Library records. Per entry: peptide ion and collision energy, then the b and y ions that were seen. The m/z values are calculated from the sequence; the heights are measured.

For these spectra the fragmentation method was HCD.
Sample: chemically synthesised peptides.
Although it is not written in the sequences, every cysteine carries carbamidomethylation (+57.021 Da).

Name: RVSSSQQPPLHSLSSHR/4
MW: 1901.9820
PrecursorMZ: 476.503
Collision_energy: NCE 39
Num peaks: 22
175.12 606 y1
256.18 76 b2
312.18 45 y2
343.21 145 b3
377.54 48 y10^3
399.21 98 y3
412.21 547 y7^2
430.24 402 b4
468.75 64 y8^2
484.25 60 b9^2
486.24 319 y4
517.27 999 b5
517.28 999 y9^2
565.81 839 y10^2
599.33 231 y5
645.33 550 b6
686.36 805 y6
773.39 51 b7
823.42 448 y7
824.41 155 y15^2
936.50 203 y8
1033.55 274 y9

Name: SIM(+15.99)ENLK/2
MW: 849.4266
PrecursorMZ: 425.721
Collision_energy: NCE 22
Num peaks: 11
147.11 70 y1
201.12 235 b2
260.20 20 y2
325.66 55 y5^2
348.16 32 b3
374.24 22 y3
382.20 99 y6^2
503.28 113 y4
650.32 999 y5
704.33 13 b6
763.40 11 y6

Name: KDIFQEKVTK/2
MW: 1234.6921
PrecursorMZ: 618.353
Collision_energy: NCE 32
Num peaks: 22
147.11 451 y1
244.13 491 b2
248.16 999 y2
347.23 276 y3
357.21 500 b3
440.25 131 y7^2
475.32 359 y4
494.78 87 b8^2
496.79 130 y8^2
504.28 158 b4
545.30 116 b9^2
554.31 274 y9^2
604.37 325 y5
632.34 363 b5
732.43 435 y6
761.38 273 b6
879.49 879 y7
889.48 290 b7
988.55 329 b8
992.58 537 y8
1089.59 250 b9
1107.60 814 y9

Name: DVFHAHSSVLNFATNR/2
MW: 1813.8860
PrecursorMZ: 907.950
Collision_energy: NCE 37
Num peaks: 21
175.12 646 y1
215.10 348 b2
289.16 81 y2
362.17 56 b3
390.21 128 y3
461.25 177 y4
499.23 852 b4
570.27 636 b5
608.32 183 y5
623.32 165 y11^2
707.33 112 b6
722.36 260 y6
727.37 112 y13^2
794.36 93 b7
835.44 366 y7
934.51 169 y8
1021.54 463 y9
1108.57 910 y10
1245.63 999 y11
1316.67 559 y12
1453.73 79 y13

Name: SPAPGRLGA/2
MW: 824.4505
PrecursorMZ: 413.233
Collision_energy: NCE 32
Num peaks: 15
147.08 3 y2
185.09 307 b2
256.13 109 b3
260.16 2 y3
285.67 230 y6^2
321.19 16 y7^2
340.20 3 b7^2
353.18 2 b4
369.72 44 y8^2
416.26 7 y4
473.28 81 y5
570.34 999 y6
641.37 363 y7
736.41 3 b8
738.43 28 y8

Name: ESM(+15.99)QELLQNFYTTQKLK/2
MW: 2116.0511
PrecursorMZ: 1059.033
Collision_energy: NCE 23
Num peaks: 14
260.20 140 y2
617.40 519 y5
621.22 205 b5
718.45 166 y6
734.30 445 b6
847.39 279 b7
877.48 222 y14^2
881.51 425 y7
975.45 225 b8
985.98 521 b16^2
994.51 211 y16^2
1142.62 571 y9
1270.68 999 y10
1383.76 651 y11